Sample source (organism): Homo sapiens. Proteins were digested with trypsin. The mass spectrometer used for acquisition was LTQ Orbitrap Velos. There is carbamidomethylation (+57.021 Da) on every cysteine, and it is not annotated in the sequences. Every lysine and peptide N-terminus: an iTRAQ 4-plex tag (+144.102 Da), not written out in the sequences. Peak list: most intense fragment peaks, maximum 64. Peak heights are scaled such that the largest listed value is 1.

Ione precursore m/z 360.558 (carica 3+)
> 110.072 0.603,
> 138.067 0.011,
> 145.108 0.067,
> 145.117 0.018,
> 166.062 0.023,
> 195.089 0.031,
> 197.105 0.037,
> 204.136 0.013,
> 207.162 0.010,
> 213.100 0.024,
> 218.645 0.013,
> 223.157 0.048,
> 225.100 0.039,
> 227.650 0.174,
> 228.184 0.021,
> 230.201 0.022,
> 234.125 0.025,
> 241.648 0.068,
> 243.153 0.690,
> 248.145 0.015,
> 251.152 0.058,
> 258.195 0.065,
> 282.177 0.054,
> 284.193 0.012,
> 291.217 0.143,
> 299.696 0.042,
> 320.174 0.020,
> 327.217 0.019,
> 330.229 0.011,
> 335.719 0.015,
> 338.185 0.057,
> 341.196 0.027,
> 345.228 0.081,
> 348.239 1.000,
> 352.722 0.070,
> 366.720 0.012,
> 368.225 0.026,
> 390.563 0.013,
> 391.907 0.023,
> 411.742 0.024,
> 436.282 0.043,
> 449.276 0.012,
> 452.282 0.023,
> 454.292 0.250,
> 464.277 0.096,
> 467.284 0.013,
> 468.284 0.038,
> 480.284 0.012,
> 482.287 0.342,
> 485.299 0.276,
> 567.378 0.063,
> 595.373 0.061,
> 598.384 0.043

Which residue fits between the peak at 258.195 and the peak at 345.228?
Spacing 87.033 -> serine (S), residue mass 87.032.

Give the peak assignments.
291.217 y1 +K
348.239 y2 +G
485.299 y3 +H
243.153 y3++
598.384 y4 +L
299.696 y4++
368.225 y5++ +H
411.742 y6++ +S
258.195 b1 +L
345.228 b2 +S
482.287 b3 +H
241.648 b3++
595.373 b4 +L
366.720 b5++ +H
330.229 y2-H2O
327.217 b2-H2O
464.277 b3-H2O
230.201 a1
454.292 a3
567.378 a4
195.089 HG internal
197.105 SH-CO internal
223.157 HL-CO internal
225.100 SH internal
251.152 HL internal
320.174 SHL-H2O internal
338.185 SHL internal
110.072 imm H

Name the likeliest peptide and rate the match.
LSHLHGK
ID confidence: very high, 99%
Close rivals: none in contention

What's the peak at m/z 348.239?
The ion at m/z 348.239 is y2, corresponding to the last 2 residues (GK), charge 1+.